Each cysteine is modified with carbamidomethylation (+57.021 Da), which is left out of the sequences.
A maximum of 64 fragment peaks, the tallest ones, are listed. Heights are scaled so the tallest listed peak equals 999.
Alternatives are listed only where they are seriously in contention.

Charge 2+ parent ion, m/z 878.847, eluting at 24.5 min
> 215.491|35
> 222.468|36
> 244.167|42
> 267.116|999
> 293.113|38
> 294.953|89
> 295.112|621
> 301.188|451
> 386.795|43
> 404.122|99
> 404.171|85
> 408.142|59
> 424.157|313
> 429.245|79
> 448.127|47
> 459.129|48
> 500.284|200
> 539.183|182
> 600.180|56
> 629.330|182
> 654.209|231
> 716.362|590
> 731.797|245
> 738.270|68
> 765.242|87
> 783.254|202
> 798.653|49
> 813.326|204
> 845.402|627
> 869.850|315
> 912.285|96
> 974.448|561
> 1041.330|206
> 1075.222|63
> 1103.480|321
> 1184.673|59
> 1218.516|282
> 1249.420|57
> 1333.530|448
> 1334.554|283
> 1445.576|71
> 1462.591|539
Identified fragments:
| m/z | ion |
|---|---|
| 244.17 | y2 +PK |
| 301.19 | y3 +G |
| 429.25 | y4 +Q |
| 500.28 | y5 +A |
| 629.33 | y6 +E |
| 716.36 | y7 +S |
| 845.40 | y8 +E |
| 974.45 | y9 +E |
| 1103.48 | y10 +E |
| 1218.52 | y11 +D |
| 1333.53 | y12 +D |
| 1462.59 | y13 +E |
| 731.80 | y13(2+) |
| 813.33 | y14(2+) +Y |
| 295.11 | b2 +MY |
| 424.16 | b3 +E |
| 539.18 | b4 +D |
| 654.21 | b5 +D |
| 783.25 | b6 +E |
| 912.29 | b7 +E |
| 1041.33 | b8 +E |
| 1445.58 | y13-17 |
| 765.24 | b6-18 |
| 267.12 | a2 |
| 869.85 | parent-18(2+) |
| 293.11 | internal-YE |
| 408.14 | internal-YED |
Likeliest peptide: MYEDDEEESEAQGPK, probability 0.99
Molecular formula: C71H105N17O33S
Cleavages seen: 13 of 14
Source protein: Tubulin beta-3 chain (TUBB3, Q13509)
Organism: Homo sapiens
Observed mass: 1755.679 Da

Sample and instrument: Sample source (organism): Homo sapiens. Ion dissociation was performed by HCD.